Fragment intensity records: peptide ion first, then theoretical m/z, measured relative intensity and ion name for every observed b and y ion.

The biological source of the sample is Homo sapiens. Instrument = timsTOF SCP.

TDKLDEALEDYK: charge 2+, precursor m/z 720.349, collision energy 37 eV
- 310.1761|428 = y2
- 345.1768|623 = b3
- 425.2031|675 = y3
- 458.2609|143 = b4
- 554.2457|999 = y4
- 573.2878|460 = b5
- 667.3297|603 = y5
- 702.3304|578 = b6
- 738.3668|415 = y6
- 773.3676|318 = b7
- 867.4094|415 = y7
- 886.4517|655 = b8
- 982.4364|435 = y8
- 1015.4943|221 = b9
- 1095.5205|240 = y9
- 1130.5211|558 = b10
- 1223.6154|415 = y10

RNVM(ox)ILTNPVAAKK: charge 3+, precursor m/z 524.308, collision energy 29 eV
- 516.3504|774 = y5
- 517.2551|749 = b4
- 613.4032|516 = y6
- 630.3392|999 = b5
- 743.4233|591 = b6
- 828.4938|191 = y8

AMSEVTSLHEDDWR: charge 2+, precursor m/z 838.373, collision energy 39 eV
- 361.1983|999 = y2
- 419.1595|459 = b4
- 476.2252|360 = y3
- 518.2279|437 = b5
- 591.2521|274 = y4
- 619.2756|236 = b6
- 706.3076|291 = b7
- 720.2947|347 = y5
- 819.3917|296 = b8
- 857.3536|489 = y6
- 970.4377|334 = y7
- 1057.4697|249 = y8
- 1158.5175|171 = y9
- 1200.5201|227 = b11
- 1257.5858|219 = y10
- 1315.5471|94 = b12

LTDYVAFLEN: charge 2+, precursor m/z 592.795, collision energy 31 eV
- 262.1034|883 = y2
- 330.1660|725 = b3
- 375.1874|540 = y3
- 493.2293|609 = b4
- 522.2559|513 = y4
- 592.2977|452 = b5
- 593.2930|581 = y5
- 663.3348|650 = b6
- 810.4033|999 = b7

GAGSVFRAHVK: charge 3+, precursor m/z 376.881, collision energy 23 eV
- 372.1878|596 = b5
- 379.2270|565 = y6^2
- 428.7612|649 = y7^2
- 454.2773|570 = y4
- 472.2773|774 = y8^2
- 500.7880|999 = y9^2
- 536.3065|607 = y10^2
- 610.3784|445 = y5
- 757.4468|476 = y6
- 856.5152|492 = y7

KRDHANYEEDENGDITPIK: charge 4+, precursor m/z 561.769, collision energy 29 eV
- 357.2496|194 = y3
- 361.6883|308 = b6^2
- 400.2303|232 = b3
- 443.2199|177 = b7^2
- 458.2973|187 = y4
- 507.7412|999 = b8^2
- 537.2892|106 = b4
- 571.3813|242 = y5
- 572.2625|237 = b9^2
- 608.3263|386 = b5
- 629.7760|325 = b10^2
- 686.4083|182 = y6
- 694.2973|333 = b11^2
- 722.3693|126 = b6
- 743.4298|255 = y7
- 854.3890|116 = y15^2
- 857.4727|73 = y8
- 885.4326|58 = b7

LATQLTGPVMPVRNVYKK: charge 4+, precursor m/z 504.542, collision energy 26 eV
- 275.2078|369 = y2
- 286.1761|353 = b3
- 414.2347|782 = b4
- 438.2711|329 = y3
- 502.3060|802 = y8^2
- 527.3188|610 = b5
- 537.3395|437 = y4
- 567.8262|999 = y9^2
- 617.3605|285 = y10^2
- 665.8868|799 = y11^2
- 685.3879|417 = b7
- 694.3976|481 = y12^2
- 744.9214|754 = y13^2
- 782.4407|257 = b8
- 801.4634|473 = y14^2
- 807.4835|413 = y6
- 881.5091|189 = b9
- 1003.6047|405 = y8
- 1134.6453|237 = y9

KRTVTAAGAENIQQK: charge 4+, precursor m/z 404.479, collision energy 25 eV
- 403.2299|873 = y3
- 428.7536|999 = b9^2
- 493.2749|803 = b10^2
- 516.3140|447 = y4
- 550.2964|740 = b11^2
- 586.3671|755 = b5
- 630.3569|454 = y5
- 657.4042|545 = b6
- 728.4413|405 = b7
- 785.4628|524 = b8
- 856.4999|335 = b9

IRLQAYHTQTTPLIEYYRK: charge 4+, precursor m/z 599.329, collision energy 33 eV
- 270.1924|453 = b2
- 303.2139|216 = y2
- 315.1739|428 = y4^2
- 379.6952|665 = y5^2
- 436.2372|288 = y6^2
- 441.7509|367 = b7^2
- 466.2773|661 = y3
- 492.2747|694 = b8^2
- 492.7793|471 = y7^2
- 511.3351|334 = b4
- 541.3057|194 = y8^2
- 556.3040|327 = b9^2
- 582.3722|485 = b5
- 606.8278|442 = b10^2
- 629.3406|819 = y4
- 642.3533|370 = y10^2
- 657.3517|999 = b11^2
- 705.8781|273 = b12^2
- 706.3826|410 = y11^2
- 745.4355|169 = b6
- 756.9065|262 = y12^2
- 758.3832|722 = y5
- 762.4201|399 = b13^2
- 871.4672|298 = y6
- 882.4944|205 = b7
- 983.5421|97 = b8
- 984.5513|137 = y7
- 1081.6040|162 = y8
- 1313.6960|176 = b11